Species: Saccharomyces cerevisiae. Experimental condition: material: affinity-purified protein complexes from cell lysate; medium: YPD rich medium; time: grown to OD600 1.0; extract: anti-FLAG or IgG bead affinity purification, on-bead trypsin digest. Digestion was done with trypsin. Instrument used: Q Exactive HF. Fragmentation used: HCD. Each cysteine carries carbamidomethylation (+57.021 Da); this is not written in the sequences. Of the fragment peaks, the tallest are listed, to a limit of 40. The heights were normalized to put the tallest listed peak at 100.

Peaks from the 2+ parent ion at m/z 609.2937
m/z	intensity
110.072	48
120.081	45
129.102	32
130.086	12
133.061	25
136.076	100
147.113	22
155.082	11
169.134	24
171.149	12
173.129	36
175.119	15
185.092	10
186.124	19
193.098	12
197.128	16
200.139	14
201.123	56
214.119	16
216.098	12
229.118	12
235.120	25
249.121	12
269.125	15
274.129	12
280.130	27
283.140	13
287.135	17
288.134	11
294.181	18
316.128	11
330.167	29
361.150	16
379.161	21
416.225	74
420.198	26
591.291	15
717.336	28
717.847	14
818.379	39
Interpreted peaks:
* 175.119 = y(1)
* 416.225 = y(4)
* 717.336 = y(6)
* 818.379 = y(7)
* 287.135 = b(3)
* 155.082 = b(2)-H2O
* 269.125 = b(3)-H2O
Putative peptide: ATNITWDPSGR
Confidence: 90%
Elemental formula: C52H80N16O18
Theoretical neutral mass: 1216.5836 Da
Backbone bonds with an ion: 5 of 10
Observed mass: 1216.573 Da
Specificity: one end was not made by the enzyme
Order not shown by the fragments: A1-N3, W6-D7, P8-G10